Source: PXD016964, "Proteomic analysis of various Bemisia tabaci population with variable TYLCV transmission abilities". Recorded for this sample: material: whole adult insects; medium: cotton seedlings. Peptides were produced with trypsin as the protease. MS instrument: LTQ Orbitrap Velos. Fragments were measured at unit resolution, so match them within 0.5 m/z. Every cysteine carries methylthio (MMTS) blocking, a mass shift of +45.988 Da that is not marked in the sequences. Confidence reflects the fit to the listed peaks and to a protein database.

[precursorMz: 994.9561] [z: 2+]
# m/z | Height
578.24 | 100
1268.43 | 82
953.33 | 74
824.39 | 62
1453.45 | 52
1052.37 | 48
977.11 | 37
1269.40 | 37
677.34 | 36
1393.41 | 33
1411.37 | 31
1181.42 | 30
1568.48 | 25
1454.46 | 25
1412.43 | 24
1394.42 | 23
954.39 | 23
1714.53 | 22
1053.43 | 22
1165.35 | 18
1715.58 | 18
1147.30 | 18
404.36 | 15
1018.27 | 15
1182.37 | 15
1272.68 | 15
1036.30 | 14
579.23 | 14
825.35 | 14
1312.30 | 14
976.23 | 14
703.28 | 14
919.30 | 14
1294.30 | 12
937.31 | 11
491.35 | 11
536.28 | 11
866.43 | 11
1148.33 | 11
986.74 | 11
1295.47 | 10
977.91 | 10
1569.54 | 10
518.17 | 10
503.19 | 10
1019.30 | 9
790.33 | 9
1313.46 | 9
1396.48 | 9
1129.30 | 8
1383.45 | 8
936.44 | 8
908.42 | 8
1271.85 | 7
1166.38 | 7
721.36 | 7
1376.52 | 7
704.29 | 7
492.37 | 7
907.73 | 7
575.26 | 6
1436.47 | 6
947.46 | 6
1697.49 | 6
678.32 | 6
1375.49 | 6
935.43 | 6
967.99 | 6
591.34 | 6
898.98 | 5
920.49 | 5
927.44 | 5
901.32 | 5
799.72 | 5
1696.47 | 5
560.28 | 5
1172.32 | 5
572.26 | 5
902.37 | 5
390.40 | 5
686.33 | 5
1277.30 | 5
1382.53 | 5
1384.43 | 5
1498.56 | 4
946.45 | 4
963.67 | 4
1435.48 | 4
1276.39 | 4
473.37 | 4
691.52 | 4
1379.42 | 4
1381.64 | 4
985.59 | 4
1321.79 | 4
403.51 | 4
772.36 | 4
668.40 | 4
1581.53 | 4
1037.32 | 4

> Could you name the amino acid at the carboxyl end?
The residue is lysine (K).

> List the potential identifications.
VGTYDGQSEVEFVSTDQK [confident, 99%]

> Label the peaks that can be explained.
y4 (491.35), b5-H2O (518.17), b5 (536.28), b6-H2O (575.26), y5 (578.24), y5 isotope (579.23), y10 2+ (591.34), y6 (677.34), y6 isotope (678.32), b7-H2O (703.28), b7 (721.36), b8-H2O (790.33), y7 (824.39), y7 isotope (825.35), y15 2+ (866.43), b9-H2O (919.30), b9-H2O isotope (920.49), y8-H2O (935.43), b9 (937.31), y8 (953.33), y8 isotope (954.39), b10-H2O (1018.27), b10 (1036.30), b10 isotope (1037.32), y9 (1052.37), y9 isotope (1053.43), b11-H2O (1147.30), b11 (1165.35), b11 isotope (1166.38), y10 (1181.42), y10 isotope (1182.37), y11 (1268.43), y11 isotope (1269.40), b12-H2O (1294.30), b12 (1312.30), b12 isotope (1313.46), y12-NH3 (1379.42), a13 (1383.45), b13-H2O (1393.41), y12 (1396.48), b13 (1411.37), b13 isotope (1412.43), y13-H2O (1435.48), y13-NH3 (1436.47), y13 (1453.45), y13 isotope (1454.46), b14 (1498.56), y14 (1568.48), y14 isotope (1569.54), b15-H2O (1581.53), b16-H2O (1696.47), b16-NH3 (1697.49), b16 (1714.53), b16 isotope (1715.58)

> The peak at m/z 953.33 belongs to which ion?
What appears at m/z 953.33 is y8, namely the last 8 residues (EFVSTDQK), charge 1+.

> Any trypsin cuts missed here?
It has none.

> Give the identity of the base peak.
The ion at m/z 578.24 is y5, corresponding to the last 5 residues (STDQK), charge 1+.

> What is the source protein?
Apolipophorins (BEMITA_LOCUS5570, A0A9P0F084), residues 1609 to 1626 (shared; other genes: 1).